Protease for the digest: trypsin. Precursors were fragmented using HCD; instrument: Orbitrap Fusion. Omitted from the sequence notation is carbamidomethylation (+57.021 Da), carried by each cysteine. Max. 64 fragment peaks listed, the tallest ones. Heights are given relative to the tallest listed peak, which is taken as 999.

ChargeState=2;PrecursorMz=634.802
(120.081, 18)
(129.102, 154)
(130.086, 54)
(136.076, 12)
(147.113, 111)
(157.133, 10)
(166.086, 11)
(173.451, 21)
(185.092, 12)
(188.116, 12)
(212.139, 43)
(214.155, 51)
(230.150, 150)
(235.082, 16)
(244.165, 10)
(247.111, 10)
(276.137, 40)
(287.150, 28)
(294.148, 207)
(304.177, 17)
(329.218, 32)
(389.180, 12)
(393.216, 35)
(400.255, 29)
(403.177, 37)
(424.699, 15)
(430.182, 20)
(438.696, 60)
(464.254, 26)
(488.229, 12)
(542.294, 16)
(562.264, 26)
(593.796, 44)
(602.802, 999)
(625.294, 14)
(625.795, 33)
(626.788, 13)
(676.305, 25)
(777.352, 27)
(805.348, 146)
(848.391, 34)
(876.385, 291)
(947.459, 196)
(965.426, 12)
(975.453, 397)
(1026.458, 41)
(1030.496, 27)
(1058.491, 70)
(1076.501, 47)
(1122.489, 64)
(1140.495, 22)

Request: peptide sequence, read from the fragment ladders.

The 2+ precursor ion, m/z 634.802, has neutral mass 1267.589 Da.

Start at 19.018 (water plus a proton) and follow the y series from the C-terminus:
y1 147.113: +128.095 = K
y2 294.148: +147.035 = M(+15.99)
y3 393.216: +99.068 = V
y4 464.254: +71.038 = A
y(n) 965.426: +501.172 = residues not identified by this step
How far from the last y ion to MH+? 303.17 = maybe F + R; order not shown

Start at 1.007 (a proton) and follow the b series from the N-terminus:
b2 304.177: +303.170 = maybe F + R; order not shown
b4 562.264: +258.087 = a mass that would fit E + E
b5 676.305: +114.041 = N
b6 805.348: +129.043 = E
b7 876.385: +71.037 = A
b8 975.453: +99.068 = V
b9 1122.489: +147.036 = M(+15.99)
Between the last b ion and the whole peptide (MH+ - H2O): 128.10 = K

So far the sequence reads [303.170 Da][258.087 Da]NEAVM[Oxidation]K, with masses in place of the unread parts.

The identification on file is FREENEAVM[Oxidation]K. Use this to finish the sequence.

303.170: FR, 303.170 by calculation
258.087: EE, 258.085 by calculation
The whole peptide comes to 1267.587 Da, against 1267.589 measured.

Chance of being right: 99%
Fragment annotation: 147.113 y1 +K, 294.148 y2 +M[Oxidation], 393.216 y3 +V, 464.254 y4 +A, 965.426 y8, 304.177 b2 +FR, 562.264 b4 +EE, 676.305 b5 +N, 805.348 b6 +E, 403.177 b6++, 876.385 b7 +A, 438.696 b7++, 975.453 b8 +V, 488.229 b8++, 1122.489 b9 +M[Oxidation], 129.102 y1-H2O, 130.086 y1-NH3, 230.150 y2-CH4SO, 276.137 y2-H2O, 329.218 y3-CH4SO, 400.255 y4-CH4SO, 287.150 b2-NH3, 430.182 b7-NH3++, 1058.491 b9-CH4SO, 777.352 a6, 848.391 a7, 947.459 a8, 602.802 precursor-CH4SO++, 625.795 precursor-H2O++, 247.111 int. VM[Oxidation], 120.081 imm F